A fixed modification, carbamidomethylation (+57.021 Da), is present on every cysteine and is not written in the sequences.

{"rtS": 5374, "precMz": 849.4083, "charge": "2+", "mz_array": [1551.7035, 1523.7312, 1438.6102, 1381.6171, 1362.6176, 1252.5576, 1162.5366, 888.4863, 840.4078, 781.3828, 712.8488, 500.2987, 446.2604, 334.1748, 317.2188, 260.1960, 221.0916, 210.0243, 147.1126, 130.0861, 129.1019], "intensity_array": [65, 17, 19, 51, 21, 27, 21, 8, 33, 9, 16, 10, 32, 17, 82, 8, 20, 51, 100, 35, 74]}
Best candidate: SSVTSYRGPGMEEGLK, 90%
PTMs: none; Chemical formula: C71H116N20O26S; Calculated mass: 1696.8090 Da; Error: -4.1 ppm; Explained intensity: 79%; Backbone bonds with an ion: 7 of 15; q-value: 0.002; Species: Pseudomonas putida; Order not shown by the fragments: T4-R7, G8-E12
Matched peaks:
147.11,y1+
317.22,y3+
129.10,y1-H2O+
1551.70,b15+
1381.62,b13+
130.09,y1-NH3+
840.41,parent-H2O++
446.26,y4+
1252.56,b12+
1438.61,b14+
1523.73,y14+
712.85,y13++
781.38,b7+
260.20,y2+

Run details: The sample under study is from Pseudomonas putida KT2440. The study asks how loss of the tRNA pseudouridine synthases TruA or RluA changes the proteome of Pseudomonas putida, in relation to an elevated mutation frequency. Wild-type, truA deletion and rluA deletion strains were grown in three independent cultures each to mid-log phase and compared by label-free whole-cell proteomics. Recorded for this sample: strain: PaW85 (KT2440 isogenic); material: whole cells; genotype: wild type; medium: M9 glucose + casamino acids; time: mid-log phase. Protease: trypsin. What were the spectra measured on? LTQ Orbitrap XL.